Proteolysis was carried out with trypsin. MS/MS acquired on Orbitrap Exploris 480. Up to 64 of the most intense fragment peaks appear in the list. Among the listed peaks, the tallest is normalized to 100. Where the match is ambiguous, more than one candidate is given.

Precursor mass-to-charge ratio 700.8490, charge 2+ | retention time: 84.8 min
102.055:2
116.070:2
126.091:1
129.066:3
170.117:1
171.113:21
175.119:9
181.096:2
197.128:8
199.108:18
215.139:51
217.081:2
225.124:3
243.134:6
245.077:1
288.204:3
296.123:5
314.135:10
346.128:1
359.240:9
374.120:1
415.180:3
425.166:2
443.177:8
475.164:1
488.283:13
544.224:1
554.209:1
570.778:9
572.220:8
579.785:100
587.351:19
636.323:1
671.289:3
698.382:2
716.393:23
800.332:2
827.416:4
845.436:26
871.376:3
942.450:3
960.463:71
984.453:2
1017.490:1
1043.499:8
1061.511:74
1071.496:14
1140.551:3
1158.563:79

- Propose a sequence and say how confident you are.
  EIPTDEEVEAIR, high, 99%

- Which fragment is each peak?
  a1+ 102.06; internal PT-CO 171.11; y1+ 175.12; internal PT-H2O 181.10; internal PT 199.11; a2+ 215.14; internal TD 217.08; b2-H2O+ 225.12; b2+ 243.13; internal DE 245.08; y2+ 288.20; internal PTD-H2O 296.12; internal PTD 314.14; y3+ 359.24; internal DEE 374.12; internal PTDE 443.18; internal TDEE 475.16; y4+ 488.28; y10-H2O++ 570.78; internal PTDEE 572.22; y10++ 579.79; y5+ 587.35; y11++ 636.32; internal PTDEEV 671.29; y6-H2O+ 698.38; y6+ 716.39; y7+ 845.44; y8-H2O+ 942.45; y8+ 960.46; y9-H2O+ 1043.50; y9+ 1061.51; y10-H2O+ 1140.55; y10+ 1158.56

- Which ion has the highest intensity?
  Ion y10++ is the peak at m/z 579.785: the last 10 residues (PTDEEVEAIR), charge 2+.

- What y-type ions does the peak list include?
  y1, y2, y3, y4, y5, y6, y7, y8, y9, y10 and y11.